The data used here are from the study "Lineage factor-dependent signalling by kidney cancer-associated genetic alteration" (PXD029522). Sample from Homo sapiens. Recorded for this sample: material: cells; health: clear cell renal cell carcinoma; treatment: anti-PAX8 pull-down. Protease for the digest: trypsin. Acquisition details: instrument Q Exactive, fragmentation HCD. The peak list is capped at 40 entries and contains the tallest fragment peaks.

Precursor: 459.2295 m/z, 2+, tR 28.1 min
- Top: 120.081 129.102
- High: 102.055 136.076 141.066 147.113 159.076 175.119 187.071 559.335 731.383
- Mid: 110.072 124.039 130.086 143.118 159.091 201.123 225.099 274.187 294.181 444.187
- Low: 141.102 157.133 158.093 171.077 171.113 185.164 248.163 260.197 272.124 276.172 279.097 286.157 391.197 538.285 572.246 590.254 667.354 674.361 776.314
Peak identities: 175.119: y1 +R | 274.187: y2 +V | 559.335: y4 +VW | 674.361: y5 +D | 731.383: y6 +G | 187.071: b2 +GE | 158.093: y1-NH3 | 159.076: a2 | 272.124: int(GDV) | 102.055: E immonium | 159.091: W immonium
Leading candidate: GEGDVWVR
Match confidence: almost certain, 99%
PTMs: none
Elemental formula: C40H60N12O13
Calculated monoisotopic mass: 916.4403 Da
Precursor mass error: +4.5 ppm
Intensity explained: 38%
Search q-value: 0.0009
Neutral mass: 916.444 Da
Order not fixed by the main ion series: G1-E2, V5-W6